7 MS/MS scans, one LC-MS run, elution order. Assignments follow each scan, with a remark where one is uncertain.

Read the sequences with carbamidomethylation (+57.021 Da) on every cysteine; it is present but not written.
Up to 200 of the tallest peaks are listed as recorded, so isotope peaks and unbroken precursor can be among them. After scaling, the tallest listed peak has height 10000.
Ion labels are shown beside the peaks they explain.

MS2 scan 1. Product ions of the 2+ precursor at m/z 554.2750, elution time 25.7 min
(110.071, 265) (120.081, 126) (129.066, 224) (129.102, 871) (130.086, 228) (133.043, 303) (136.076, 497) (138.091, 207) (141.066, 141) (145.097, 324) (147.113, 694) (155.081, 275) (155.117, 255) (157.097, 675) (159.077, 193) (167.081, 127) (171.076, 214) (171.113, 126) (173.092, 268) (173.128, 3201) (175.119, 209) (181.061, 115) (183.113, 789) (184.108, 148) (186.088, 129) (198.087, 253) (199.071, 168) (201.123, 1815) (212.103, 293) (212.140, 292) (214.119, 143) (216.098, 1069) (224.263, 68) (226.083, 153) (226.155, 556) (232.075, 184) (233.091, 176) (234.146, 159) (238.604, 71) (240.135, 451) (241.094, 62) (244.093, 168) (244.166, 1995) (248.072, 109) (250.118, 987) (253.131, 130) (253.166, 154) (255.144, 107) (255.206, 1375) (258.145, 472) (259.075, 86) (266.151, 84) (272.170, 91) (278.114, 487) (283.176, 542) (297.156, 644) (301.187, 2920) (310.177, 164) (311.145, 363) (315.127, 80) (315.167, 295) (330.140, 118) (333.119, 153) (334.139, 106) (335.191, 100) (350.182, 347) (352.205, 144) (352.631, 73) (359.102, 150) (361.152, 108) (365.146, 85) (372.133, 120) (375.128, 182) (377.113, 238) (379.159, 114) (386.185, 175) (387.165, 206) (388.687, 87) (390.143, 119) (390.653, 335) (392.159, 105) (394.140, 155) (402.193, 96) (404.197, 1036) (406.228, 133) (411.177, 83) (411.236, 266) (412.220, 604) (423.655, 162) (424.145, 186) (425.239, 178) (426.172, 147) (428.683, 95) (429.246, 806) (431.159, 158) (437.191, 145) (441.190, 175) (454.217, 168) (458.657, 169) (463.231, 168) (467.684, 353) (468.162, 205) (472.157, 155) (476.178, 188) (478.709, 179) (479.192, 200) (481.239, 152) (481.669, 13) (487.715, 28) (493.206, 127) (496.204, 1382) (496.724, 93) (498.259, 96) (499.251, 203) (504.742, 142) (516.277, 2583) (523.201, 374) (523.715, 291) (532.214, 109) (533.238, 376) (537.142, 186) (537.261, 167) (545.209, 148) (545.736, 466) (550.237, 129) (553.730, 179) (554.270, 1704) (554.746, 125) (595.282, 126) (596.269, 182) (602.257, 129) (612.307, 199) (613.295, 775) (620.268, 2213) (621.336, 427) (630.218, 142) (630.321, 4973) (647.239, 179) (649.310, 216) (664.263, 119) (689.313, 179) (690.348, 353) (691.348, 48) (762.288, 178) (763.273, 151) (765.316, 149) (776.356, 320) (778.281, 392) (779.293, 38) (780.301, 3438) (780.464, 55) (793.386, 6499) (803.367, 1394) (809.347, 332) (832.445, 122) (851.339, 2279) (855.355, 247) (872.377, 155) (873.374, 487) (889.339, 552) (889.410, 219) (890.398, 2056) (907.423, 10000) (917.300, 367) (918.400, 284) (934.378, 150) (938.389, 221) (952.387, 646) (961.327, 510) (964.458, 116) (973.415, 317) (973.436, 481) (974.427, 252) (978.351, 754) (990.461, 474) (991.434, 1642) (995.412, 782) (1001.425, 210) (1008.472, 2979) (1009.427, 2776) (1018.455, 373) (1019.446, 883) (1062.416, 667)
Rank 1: no reliable match
Part of the spectrum fits: VGTACSECPK, charge 2, m/z 554.74; its peaks: 147.113: y1, 157.097: b2, 244.166: y2, 258.145: b3, 404.197: y3, 533.238: y4, 620.268: y5, 780.301: y6, 851.339: y7, 952.387: y8

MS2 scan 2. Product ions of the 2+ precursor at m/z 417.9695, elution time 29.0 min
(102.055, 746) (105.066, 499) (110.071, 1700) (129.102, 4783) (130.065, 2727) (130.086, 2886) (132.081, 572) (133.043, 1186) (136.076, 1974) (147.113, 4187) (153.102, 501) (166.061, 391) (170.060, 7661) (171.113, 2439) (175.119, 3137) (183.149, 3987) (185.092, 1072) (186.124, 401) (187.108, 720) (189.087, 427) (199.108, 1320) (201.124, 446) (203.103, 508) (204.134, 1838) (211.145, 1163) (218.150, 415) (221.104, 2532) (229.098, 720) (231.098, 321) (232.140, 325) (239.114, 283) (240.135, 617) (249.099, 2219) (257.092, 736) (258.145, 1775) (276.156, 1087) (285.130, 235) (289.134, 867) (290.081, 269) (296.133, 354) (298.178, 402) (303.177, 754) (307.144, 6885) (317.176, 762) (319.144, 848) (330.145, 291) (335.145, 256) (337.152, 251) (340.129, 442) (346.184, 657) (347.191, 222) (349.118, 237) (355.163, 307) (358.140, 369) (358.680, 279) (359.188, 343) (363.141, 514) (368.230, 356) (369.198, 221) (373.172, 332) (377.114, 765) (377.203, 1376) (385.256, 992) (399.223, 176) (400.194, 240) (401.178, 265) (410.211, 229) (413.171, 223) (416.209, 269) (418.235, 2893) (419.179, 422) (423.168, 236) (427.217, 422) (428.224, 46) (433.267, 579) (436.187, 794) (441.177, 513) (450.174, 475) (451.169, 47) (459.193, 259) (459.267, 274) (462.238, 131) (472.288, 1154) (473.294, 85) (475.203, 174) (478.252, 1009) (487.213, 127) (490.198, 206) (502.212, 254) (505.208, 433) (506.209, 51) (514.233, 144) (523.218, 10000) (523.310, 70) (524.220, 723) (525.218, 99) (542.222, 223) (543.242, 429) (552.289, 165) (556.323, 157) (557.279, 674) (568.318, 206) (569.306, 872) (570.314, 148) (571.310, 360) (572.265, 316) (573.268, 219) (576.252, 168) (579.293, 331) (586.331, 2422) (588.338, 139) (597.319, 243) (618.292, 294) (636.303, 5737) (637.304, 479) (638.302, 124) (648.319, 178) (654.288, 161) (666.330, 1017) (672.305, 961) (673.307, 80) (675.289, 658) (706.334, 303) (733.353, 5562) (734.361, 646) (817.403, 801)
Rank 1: unidentified

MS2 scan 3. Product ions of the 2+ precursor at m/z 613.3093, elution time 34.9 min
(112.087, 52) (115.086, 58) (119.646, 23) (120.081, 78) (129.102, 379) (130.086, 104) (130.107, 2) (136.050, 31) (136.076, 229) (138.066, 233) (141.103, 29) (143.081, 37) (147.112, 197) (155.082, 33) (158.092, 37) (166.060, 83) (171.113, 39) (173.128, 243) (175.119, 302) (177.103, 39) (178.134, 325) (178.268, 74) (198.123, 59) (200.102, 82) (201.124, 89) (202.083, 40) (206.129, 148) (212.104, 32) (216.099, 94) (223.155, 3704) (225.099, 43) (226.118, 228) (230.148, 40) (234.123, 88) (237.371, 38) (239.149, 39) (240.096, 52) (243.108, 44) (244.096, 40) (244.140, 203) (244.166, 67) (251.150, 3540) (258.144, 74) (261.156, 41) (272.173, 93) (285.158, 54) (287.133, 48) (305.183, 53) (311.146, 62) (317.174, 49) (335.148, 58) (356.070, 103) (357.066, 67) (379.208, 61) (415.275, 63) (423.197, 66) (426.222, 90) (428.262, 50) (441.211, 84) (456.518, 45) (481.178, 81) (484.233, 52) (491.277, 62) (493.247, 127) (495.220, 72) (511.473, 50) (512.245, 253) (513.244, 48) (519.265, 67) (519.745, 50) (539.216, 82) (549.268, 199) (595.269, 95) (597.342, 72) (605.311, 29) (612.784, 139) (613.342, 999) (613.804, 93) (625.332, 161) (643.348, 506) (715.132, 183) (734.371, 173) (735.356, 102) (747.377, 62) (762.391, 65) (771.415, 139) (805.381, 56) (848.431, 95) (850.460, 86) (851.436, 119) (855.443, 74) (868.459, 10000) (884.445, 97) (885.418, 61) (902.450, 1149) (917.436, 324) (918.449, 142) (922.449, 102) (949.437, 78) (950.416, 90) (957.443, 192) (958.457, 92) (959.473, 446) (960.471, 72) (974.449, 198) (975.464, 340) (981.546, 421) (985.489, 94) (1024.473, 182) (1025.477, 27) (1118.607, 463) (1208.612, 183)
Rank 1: none found

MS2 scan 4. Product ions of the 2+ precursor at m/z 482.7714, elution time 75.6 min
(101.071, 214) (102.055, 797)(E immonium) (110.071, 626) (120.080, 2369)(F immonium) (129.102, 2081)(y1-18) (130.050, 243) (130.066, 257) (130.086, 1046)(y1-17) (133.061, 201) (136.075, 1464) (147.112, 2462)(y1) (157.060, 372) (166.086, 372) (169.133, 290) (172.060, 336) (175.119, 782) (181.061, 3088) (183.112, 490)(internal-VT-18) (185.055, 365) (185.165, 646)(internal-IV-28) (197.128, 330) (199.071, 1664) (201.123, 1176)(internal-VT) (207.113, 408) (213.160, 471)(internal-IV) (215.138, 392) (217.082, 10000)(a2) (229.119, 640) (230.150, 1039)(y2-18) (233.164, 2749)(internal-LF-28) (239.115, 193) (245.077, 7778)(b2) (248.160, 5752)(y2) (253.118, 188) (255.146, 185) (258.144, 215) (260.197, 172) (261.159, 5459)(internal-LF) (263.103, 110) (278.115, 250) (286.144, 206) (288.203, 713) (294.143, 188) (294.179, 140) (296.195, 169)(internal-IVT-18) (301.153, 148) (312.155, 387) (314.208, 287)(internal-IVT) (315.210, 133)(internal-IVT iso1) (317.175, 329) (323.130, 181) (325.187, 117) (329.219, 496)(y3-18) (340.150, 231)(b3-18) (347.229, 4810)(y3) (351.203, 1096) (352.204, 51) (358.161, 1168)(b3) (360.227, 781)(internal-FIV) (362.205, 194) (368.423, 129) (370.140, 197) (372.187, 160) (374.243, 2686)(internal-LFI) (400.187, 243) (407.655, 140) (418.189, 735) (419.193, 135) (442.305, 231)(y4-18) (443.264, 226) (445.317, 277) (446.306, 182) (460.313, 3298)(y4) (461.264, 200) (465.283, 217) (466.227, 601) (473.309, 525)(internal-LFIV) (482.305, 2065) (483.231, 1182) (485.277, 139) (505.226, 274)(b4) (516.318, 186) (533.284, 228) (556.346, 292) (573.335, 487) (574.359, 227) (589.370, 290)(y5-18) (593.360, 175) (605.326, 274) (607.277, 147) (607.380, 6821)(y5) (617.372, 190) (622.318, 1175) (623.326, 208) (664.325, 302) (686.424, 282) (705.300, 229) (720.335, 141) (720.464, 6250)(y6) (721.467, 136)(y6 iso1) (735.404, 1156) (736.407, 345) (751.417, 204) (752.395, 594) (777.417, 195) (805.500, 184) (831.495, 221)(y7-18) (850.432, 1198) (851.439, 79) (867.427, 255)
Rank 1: DELFIVTK [probable]
Formula: C45H73N9O14 | Backbone bonds with an ion: 6 of 7

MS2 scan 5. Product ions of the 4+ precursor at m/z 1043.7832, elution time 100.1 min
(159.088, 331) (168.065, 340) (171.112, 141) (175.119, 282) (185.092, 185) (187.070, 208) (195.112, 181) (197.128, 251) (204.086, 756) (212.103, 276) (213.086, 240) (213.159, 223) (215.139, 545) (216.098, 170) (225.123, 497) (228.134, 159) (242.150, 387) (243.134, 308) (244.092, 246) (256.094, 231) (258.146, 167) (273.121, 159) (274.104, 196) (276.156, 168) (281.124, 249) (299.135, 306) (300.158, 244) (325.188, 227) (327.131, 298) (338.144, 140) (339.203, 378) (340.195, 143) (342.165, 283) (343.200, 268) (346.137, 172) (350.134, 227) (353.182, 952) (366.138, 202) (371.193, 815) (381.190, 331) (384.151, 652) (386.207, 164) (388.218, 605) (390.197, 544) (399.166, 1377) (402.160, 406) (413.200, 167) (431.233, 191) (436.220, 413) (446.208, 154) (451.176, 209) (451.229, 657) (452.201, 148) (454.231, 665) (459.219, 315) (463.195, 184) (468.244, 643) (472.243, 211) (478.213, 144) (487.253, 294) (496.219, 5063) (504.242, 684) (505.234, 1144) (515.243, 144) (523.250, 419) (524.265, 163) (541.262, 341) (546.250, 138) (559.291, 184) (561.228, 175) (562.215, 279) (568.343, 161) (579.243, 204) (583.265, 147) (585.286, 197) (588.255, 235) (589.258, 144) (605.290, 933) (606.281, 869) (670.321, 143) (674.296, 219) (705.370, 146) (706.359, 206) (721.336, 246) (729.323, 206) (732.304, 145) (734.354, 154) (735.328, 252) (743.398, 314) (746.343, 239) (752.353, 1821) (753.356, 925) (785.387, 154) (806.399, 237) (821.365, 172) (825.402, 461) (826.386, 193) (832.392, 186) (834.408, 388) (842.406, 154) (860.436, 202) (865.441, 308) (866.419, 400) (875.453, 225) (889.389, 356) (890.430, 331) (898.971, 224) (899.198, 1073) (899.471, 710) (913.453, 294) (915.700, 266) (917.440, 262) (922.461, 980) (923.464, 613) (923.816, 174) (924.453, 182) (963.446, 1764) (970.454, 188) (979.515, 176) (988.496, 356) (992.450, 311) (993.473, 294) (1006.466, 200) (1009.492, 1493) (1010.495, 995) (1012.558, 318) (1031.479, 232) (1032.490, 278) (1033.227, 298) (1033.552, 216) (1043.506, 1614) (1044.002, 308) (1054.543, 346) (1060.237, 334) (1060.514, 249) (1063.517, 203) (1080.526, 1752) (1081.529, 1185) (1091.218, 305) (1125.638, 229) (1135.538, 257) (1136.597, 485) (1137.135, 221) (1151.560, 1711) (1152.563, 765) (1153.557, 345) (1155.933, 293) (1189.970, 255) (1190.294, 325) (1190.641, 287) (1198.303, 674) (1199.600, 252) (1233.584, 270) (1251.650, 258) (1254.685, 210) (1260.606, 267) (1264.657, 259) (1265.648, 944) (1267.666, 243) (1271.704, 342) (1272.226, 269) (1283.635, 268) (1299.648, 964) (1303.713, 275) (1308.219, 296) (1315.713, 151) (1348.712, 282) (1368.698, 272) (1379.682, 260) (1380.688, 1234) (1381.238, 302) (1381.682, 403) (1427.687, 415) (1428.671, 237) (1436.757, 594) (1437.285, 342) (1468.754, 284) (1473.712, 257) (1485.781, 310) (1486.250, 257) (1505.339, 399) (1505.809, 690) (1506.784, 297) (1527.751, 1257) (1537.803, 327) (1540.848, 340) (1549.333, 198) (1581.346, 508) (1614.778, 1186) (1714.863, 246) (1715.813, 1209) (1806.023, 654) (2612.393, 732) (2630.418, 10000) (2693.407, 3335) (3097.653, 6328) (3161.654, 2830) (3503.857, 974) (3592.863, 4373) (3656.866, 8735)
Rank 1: unidentified

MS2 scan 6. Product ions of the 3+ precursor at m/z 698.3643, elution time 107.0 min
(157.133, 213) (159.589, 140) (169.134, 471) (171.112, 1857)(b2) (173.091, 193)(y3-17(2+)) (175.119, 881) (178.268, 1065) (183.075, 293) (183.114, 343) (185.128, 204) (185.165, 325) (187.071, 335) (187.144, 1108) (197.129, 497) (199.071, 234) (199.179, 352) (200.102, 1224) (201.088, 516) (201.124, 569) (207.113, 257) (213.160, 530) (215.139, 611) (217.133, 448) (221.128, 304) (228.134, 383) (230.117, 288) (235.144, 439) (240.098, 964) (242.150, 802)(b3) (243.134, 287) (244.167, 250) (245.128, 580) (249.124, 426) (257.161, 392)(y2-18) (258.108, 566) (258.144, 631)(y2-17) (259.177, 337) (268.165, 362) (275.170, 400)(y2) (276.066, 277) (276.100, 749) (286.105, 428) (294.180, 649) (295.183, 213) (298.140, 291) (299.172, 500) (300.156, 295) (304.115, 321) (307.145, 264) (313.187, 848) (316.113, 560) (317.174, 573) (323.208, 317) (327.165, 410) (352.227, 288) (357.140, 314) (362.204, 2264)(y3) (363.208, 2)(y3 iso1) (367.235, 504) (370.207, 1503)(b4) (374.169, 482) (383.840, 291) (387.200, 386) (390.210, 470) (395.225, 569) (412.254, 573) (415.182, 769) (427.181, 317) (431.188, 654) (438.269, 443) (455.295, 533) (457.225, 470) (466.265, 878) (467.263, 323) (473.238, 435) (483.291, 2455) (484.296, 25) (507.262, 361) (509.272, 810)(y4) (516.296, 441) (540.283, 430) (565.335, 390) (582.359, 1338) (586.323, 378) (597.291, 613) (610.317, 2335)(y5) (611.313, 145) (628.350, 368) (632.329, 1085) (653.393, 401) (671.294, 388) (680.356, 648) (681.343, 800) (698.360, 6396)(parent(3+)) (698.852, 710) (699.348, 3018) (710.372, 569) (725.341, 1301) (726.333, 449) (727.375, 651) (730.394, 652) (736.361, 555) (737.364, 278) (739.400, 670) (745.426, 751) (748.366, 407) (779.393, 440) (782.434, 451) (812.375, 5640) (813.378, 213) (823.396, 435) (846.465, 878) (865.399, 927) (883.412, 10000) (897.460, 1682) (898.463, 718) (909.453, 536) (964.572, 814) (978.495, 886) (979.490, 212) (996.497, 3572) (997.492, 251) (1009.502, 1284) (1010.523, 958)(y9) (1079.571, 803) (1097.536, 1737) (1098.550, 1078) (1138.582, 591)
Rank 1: AVAQVVAEDVTIASETFSQK [probable]
Formula: C91H149N23O33 | Backbone bonds with an ion: 8 of 19 | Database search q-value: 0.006

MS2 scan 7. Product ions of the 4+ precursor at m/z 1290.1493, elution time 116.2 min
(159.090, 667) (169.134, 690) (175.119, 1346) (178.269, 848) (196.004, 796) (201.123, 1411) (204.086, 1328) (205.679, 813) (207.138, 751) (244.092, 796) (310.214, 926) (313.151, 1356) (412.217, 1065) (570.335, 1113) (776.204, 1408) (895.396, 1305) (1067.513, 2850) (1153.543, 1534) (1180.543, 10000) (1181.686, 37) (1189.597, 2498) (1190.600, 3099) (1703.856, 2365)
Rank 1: no reliable match

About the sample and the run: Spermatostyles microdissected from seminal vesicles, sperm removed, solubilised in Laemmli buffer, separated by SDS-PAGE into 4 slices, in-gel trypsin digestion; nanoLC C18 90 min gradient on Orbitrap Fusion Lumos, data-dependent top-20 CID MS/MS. Conditions of this sample: organism: Cuerna striata; material: spermatostyles (pooled from several males); extract: SDS-PAGE gel slice, in-gel tryptic digest; fraction: gel slice 4. Protein cleavage by trypsin. Data acquired on Orbitrap Fusion Lumos.